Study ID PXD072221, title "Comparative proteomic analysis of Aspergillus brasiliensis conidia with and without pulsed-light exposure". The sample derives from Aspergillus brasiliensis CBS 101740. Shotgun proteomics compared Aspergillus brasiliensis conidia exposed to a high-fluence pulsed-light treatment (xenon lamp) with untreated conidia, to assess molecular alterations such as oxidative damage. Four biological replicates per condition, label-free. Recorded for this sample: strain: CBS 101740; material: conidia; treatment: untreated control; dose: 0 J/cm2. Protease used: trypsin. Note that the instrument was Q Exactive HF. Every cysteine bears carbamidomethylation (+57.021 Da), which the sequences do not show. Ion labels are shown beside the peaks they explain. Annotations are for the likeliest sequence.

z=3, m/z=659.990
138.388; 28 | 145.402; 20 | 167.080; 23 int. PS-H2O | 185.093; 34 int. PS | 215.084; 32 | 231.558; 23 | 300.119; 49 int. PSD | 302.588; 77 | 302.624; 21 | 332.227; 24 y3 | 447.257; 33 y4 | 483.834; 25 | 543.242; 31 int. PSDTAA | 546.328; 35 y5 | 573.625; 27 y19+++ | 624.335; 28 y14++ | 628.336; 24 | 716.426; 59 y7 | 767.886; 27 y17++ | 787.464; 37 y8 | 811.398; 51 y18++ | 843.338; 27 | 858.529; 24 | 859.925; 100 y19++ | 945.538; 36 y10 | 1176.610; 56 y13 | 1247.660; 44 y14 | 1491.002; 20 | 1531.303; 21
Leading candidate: GAMPSDTAAGSSSAAGLVDKGK (99%)
Molecular formula: C80H136N24O32S; Bonds covered: 11 of 21; Protein match: DUF6987 domain-containing protein (ASPBRDRAFT_130294, A0A1L9UDQ2); Residues: 132-153